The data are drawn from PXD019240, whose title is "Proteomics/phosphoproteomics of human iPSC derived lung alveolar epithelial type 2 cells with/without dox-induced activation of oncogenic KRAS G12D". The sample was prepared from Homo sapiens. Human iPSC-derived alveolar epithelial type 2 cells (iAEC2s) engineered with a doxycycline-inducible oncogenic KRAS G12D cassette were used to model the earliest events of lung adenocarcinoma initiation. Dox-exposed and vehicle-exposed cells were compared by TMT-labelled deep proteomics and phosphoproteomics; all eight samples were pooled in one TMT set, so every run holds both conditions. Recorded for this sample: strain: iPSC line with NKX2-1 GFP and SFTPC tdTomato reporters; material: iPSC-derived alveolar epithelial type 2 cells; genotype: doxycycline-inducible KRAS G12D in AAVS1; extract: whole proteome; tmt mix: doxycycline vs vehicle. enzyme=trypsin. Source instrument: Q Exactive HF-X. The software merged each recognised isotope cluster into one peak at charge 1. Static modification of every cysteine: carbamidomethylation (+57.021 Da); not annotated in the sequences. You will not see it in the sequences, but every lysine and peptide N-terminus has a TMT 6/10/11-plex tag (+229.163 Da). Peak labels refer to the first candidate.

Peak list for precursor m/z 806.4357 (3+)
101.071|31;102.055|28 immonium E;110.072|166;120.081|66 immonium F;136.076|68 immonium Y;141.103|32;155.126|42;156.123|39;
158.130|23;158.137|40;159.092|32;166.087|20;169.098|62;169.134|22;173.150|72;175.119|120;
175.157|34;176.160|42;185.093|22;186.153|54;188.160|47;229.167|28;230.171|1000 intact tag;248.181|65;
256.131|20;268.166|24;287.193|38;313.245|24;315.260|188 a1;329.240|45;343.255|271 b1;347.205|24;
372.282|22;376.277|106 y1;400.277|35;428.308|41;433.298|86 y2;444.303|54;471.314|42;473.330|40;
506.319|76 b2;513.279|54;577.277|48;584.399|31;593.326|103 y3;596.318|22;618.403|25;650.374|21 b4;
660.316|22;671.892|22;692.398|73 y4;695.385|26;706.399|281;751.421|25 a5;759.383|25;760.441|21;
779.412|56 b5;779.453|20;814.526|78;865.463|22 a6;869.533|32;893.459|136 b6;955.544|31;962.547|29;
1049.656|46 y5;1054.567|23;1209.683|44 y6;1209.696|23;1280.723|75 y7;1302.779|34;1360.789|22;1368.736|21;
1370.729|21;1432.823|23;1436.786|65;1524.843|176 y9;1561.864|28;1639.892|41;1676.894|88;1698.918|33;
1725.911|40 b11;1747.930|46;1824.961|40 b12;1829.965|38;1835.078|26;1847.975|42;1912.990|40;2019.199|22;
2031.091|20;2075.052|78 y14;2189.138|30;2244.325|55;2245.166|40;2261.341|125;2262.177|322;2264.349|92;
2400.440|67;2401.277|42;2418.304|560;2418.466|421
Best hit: IYSGENPFACKVCGK
How sure: 99%
Theoretical neutral mass: 2416.2852 Da | Precursor error: +0.0 ppm | Explained intensity: 38% | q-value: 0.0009 | Source protein: Zinc finger protein OZF (ZNF146, Q15072) | Measured neutral mass: 2416.285 Da | Residues whose order the peaks leave open: S3-G4, P7-F8